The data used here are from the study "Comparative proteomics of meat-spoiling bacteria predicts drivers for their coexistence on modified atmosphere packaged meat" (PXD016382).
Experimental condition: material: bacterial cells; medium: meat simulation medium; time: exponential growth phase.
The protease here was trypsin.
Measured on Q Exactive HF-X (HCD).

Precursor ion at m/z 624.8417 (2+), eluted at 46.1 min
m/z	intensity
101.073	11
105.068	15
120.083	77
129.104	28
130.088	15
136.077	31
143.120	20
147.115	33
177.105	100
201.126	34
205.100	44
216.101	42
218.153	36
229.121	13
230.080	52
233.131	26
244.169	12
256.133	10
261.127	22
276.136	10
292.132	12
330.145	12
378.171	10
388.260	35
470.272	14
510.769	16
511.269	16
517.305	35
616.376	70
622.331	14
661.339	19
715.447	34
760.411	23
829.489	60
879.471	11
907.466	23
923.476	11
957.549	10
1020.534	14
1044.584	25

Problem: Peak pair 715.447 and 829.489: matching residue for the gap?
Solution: For a gap of 114.042, the match is asparagine (N), with residue mass 114.043.

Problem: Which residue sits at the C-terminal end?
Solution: Lysine, i.e. K.

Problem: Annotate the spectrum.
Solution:
* 147.115 = y1 +K
* 218.153 = y2 +A
* 388.260 = y4 +GL
* 517.305 = y5 +E
* 616.376 = y6 +V
* 715.447 = y7 +V
* 829.489 = y8 +N
* 957.549 = y9 +Q
* 1044.584 = y10 +S
* 205.100 = b2 +GF
* 292.132 = b3 +S
* 129.104 = y1-18
* 130.088 = y1-17
* 201.126 = y2-17
* 470.272 = y9-18^2
* 177.105 = a2
* 216.101 = int SQ
* 229.121 = int VE
* 330.145 = int SQN
* 101.073 = imm Q
* 120.083 = imm F

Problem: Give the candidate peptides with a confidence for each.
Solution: GFSQNVVEGLAK
P(correct): 99%

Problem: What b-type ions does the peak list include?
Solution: b2 and b3.

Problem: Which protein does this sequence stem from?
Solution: Ornithine carbamoyltransferase (argF, A0AB35FXC5, Leuconostoc gelidum), residues 109 to 120; number of other genes with the same peptide: 2.

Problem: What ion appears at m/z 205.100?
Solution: m/z 205.100: b2, the first 2 residues (GF), charge 1+.